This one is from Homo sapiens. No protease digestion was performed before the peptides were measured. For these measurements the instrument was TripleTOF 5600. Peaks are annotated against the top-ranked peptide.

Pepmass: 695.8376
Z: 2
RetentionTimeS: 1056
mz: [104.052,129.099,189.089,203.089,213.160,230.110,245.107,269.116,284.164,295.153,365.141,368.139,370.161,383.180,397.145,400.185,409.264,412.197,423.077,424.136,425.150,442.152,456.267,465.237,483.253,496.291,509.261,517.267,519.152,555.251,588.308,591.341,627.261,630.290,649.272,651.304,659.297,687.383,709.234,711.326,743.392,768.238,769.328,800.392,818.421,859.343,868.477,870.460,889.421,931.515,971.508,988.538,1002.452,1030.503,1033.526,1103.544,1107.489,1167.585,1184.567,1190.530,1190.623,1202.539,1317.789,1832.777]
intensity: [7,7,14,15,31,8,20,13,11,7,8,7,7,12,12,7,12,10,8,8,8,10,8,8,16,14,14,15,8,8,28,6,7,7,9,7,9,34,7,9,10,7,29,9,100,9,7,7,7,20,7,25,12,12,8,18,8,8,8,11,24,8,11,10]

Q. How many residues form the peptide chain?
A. Peptide length = 14 residues.

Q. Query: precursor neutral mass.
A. The expression (m/z − 1.00728) × 2 evaluates to 1389.661 Da.

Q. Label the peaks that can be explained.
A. y5 = 517.27, y6 +A = 588.31, y7 +V = 687.38, y8 +M = 818.42, y9 +I = 931.52, y10 +G = 988.54, y11 +D = 1103.54, y12 +S = 1190.62, b10 = 1030.50, b12 +GD = 1202.54, y8-H2O = 800.39, y10-NH3 = 971.51, b5-H2O = 442.15, b6-H2O = 555.25, b12-H2O = 1184.57, immonium M = 104.05

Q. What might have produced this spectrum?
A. EASDGIMVARGDLG, high

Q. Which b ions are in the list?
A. b10 and b12.

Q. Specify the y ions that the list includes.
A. y5, y6, y7, y8, y9, y10, y11 and y12.

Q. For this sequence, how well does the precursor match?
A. Using the theoretical m/z of 695.8352, one obtains an error of +3.5 ppm.

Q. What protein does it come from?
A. Pyruvate kinase PKM (PKM, P14618), residues 285 to 298.